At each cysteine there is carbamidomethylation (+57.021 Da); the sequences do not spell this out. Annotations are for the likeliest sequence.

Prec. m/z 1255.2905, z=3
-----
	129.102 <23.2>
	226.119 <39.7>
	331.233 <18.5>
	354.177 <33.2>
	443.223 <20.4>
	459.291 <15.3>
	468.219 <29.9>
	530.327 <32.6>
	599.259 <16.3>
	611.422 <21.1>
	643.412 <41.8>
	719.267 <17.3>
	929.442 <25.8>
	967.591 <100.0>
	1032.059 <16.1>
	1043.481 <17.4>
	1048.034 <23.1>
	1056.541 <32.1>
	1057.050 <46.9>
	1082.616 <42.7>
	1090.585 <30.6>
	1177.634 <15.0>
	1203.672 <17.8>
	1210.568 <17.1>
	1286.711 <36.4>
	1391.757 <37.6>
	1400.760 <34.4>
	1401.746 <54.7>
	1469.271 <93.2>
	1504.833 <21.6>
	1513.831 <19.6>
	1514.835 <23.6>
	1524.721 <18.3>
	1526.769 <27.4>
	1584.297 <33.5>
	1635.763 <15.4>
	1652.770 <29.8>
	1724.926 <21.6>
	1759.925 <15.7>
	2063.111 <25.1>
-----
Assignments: y3 +ALK (331.233), y4 +Q (459.291), y5 +A (530.327), y6 +L (643.412), y9 +PQV (967.591), y10 +D (1082.616), y12 +GF (1286.711), y13 +N (1400.760), y14 +L (1513.831), y19(2+) (1056.541), b5 (443.223), b10 (929.442), b12 +GG (1043.481), b16 (1524.721), b17 +Q (1652.770), y1-H2O (129.102), y19-NH3(2+) (1048.034), int(PQ) (226.119), int(PQQ) (354.177), int(PQQN) (468.219), int(PQQNM) (599.259), y19(2+) M+1 (1057.050), y14 M+1 (1514.835)
Sequence: LAGSNPQGGFGGPQQQQPQQNMLNGFDPQVLAQALK, 0.90
Formula: C163H255N49O52S
Monoisotopic mass: 3762.8536 Da
Precursor error: -1.1 ppm
Matched intensity: 60%
Bond coverage: 14 of 35
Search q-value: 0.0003
Order not shown by the fragments: L1-N5, P6-F10, P13-Q16, P18-M22, G25-F26, P28-V30, A34-K36

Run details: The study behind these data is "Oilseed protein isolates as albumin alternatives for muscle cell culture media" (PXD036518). Conditions of this sample: organism: Brassica napus; material: rapeseed protein isolate; extract: alkaline extraction, acid precipitation, soluble at pH 7.2, ultrafiltration 3 kDa. The protease used was trypsin. Recorded with HCD fragmentation (instrument: Orbitrap Exploris 480).